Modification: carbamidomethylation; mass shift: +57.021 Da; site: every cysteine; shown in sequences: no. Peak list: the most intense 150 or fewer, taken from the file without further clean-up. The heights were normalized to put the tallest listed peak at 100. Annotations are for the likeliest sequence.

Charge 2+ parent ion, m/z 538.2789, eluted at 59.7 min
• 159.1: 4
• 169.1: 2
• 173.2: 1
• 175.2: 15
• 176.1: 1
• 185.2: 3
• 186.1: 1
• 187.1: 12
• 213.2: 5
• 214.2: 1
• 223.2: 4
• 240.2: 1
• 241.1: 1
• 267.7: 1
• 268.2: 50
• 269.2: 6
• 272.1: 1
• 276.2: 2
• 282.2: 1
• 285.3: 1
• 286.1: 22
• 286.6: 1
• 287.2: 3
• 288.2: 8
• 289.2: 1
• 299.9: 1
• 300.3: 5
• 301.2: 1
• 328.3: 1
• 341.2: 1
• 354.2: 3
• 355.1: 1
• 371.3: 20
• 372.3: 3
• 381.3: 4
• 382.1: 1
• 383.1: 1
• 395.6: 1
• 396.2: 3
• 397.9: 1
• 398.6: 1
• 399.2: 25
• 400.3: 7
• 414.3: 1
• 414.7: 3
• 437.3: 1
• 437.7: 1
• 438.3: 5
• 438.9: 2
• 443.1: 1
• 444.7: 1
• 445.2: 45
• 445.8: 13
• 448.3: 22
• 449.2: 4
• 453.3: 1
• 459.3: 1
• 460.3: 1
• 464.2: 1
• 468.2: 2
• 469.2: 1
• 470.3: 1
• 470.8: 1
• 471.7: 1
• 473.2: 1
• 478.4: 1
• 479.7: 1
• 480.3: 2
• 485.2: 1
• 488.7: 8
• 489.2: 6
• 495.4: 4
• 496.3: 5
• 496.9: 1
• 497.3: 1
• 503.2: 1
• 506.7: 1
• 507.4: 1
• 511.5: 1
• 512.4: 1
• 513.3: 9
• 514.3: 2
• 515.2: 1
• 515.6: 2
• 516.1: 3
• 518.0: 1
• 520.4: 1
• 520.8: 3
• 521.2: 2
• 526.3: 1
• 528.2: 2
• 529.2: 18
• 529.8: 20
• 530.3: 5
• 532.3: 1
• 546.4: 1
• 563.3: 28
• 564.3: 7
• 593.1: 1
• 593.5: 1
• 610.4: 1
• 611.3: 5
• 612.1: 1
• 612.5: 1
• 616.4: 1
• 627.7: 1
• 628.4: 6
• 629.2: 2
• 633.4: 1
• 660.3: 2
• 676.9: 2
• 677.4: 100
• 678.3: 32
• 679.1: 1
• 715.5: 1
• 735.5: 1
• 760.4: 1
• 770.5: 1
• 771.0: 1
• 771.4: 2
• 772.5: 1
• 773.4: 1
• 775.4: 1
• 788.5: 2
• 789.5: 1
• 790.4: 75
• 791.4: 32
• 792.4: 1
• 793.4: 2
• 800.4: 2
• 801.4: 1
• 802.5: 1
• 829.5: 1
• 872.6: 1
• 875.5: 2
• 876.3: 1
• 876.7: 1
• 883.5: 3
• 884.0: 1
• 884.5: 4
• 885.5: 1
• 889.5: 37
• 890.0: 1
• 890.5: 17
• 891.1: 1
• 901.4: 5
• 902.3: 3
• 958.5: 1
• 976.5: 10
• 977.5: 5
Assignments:
| m/z | ion |
|---|---|
| 175.2 | y1 |
| 288.2 | y2 |
| 448.3 | y3 |
| 563.3 | y4 |
| 677.4 | y5 |
| 790.4 | y6 |
| 889.5 | y7 |
| 445.2 | y7++ |
| 976.5 | y8 |
| 488.7 | y8++ |
| 187.1 | b2 |
| 286.1 | b3 |
| 399.2 | b4 |
| 513.3 | b5 |
| 628.4 | b6 |
| 901.4 | b8 |
| 268.2 | b3-H2O |
| 381.3 | b4-H2O |
| 495.4 | b5-H2O |
| 496.3 | b5-NH3 |
| 611.3 | b6-NH3 |
| 883.5 | b8-H2O |
| 884.5 | b8-NH3 |
| 159.1 | a2 |
| 371.3 | a4 |
| 529.2 | parent-H2O++ |
| 382.1 | b4-H2O M+1 |
| 400.3 | b4 M+1 |
| 449.2 | y3 M+1 |
| 514.3 | b5 M+1 |
| 564.3 | y4 M+1 |
| 629.2 | b6 M+1 |
| 678.3 | y5 M+1 |
| 791.4 | y6 M+1 |
| 885.5 | b8-NH3 M+1 |
| 902.3 | b8 M+1 |
| 977.5 | y8 M+1 |
Best match: VSVLNDCLR
P(correct): 99%
Modified residues: only the fixed ones | Formula: C44H78N14O15S | Theoretical neutral mass: 1074.5492 Da | Mass error: -5.5 ppm | Cleavages seen: 8 of 8 | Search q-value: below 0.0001 | Protein: 40S ribosomal protein S15a (AB1Y20_003160, A0AB34JB22) | Measured neutral mass: 1074.543 Da | Order not fixed by the main ion series: none

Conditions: The sample originates from Prymnesium parvum. Experimental condition: strain: 12B1; material: lyophilized cell pellet; extract: tryptic peptides (urea/SDS lysate). Proteolytic enzyme: trypsin. The peptide ions were fragmented by CID; the mass spectrometer was Orbitrap Fusion. Low-resolution MS/MS; allow 0.5 m/z on fragment masses.